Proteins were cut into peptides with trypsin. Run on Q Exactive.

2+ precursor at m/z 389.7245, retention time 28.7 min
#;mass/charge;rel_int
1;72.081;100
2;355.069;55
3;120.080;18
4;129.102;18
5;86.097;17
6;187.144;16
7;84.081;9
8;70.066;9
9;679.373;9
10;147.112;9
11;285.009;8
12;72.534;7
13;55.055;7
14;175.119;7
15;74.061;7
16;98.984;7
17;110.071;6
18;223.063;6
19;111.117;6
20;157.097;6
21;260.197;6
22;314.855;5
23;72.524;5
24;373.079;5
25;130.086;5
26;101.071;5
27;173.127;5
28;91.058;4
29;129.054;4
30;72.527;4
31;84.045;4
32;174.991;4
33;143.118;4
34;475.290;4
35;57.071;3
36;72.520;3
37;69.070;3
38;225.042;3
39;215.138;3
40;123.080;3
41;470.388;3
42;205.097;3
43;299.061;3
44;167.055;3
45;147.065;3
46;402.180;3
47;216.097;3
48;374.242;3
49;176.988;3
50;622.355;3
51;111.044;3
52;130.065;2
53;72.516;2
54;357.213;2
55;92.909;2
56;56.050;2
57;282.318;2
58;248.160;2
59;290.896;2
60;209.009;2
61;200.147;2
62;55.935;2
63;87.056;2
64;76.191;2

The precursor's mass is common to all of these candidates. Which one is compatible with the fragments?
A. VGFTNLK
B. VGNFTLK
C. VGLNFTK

A, peptide VGFTNLK. Matching the b and y ions to the spectrum gives 7 for A, 5 for B and 5 for C.

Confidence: 99%
Peak assignments:
| m/z | ion |
|---|---|
| 72.08 | Imm-V |
| 74.06 | Imm-T |
| 84.08 | Imm-K-NH3 |
| 86.10 | Imm-L/I |
| 87.06 | Imm-N |
| 120.08 | Imm-F |
| 129.10 | a2 |
| 130.09 | y1-NH3 |
| 147.11 | y1 |
| 157.10 | b2 |
| 205.10 | GF internal |
| 216.10 | TN internal |
| 260.20 | y2 |
| 357.21 | y3-NH3 |
| 374.24 | y3 |
| 475.29 | y4 |
| 622.36 | y5 |
| 679.37 | y6 |